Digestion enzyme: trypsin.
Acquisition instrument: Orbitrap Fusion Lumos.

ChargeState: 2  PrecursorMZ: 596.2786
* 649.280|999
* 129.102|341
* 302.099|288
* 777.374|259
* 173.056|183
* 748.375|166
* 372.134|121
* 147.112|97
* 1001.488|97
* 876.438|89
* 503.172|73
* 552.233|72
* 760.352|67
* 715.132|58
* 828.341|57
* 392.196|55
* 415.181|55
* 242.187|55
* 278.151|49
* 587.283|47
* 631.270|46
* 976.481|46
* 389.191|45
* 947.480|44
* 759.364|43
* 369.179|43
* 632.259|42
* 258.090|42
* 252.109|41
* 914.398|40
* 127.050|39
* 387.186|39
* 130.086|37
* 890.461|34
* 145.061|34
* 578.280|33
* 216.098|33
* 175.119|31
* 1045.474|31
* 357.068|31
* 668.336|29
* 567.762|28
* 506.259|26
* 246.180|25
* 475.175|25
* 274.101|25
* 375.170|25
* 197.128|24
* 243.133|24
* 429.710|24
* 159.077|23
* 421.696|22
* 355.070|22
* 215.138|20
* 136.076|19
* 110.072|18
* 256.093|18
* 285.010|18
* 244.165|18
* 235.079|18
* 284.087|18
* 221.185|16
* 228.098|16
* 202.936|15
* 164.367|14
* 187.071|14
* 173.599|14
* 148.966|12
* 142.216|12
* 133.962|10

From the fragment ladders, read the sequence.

Charge 2+ and m/z 596.2786 put the neutral mass of the precursor at 1190.543 Da.

The y series goes from the C-terminus, and its starting value is water plus a proton (19.018):
y1 147.112: +128.094 = K
y2 278.151: +131.039 = M
y3 392.196: +114.045 = N
y4 552.233: +160.037 = C(+57.02)
y5 649.280: +97.047 = P
y6 777.374: +128.094 = K
y7 890.461: +113.087 = L/I
MH+ exceeds the last y ion by 301.09, corresponding to perhaps D + W (order unknown)

We read the b series from the N-terminus, starting from a proton (1.007):
b2 173.056: +172.049 = perhaps D + G (order unknown)
b3 302.099: +129.043 = E
b4 415.181: +113.082 = L/I
b? 914.398: +499.217 = a gap of unknown composition
Last b -> MH+ - H2O (whole peptide): 259.14 = perhaps K + M (order unknown)

These steps get as far as {172.049}ELKPC(cam)NMK, leaving the gaps open. L = Leu or Ile.

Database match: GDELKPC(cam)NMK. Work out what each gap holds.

172.049 = GD (calculated 172.048)
The peptide's calculated mass is 1190.542 Da.

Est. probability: 99%
Matched peaks: 129.102 y1-H2O | 130.086 y1-NH3 | 145.061 a2 | 147.112 y1 | 173.056 b2 | 215.138 int EL-CO | 242.187 int LK | 243.133 int EL | 258.090 int PC(cam) | 274.101 a3 | 278.151 y2 | 284.087 b3-H2O | 302.099 b3 | 372.134 int PC(cam)N | 375.170 y3-NH3 | 387.186 a4 | 389.191 y6++ | 392.196 y3 | 415.181 b4 | 503.172 int PC(cam)NM | 552.233 y4 | 567.762 y9++ | 587.283 precursor-H2O++ | 632.259 y5-NH3 | 649.280 y5 | 760.352 y6-NH3 | 777.374 y6 | 890.461 y7 | 914.398 b8 | 1001.488 y8-H2O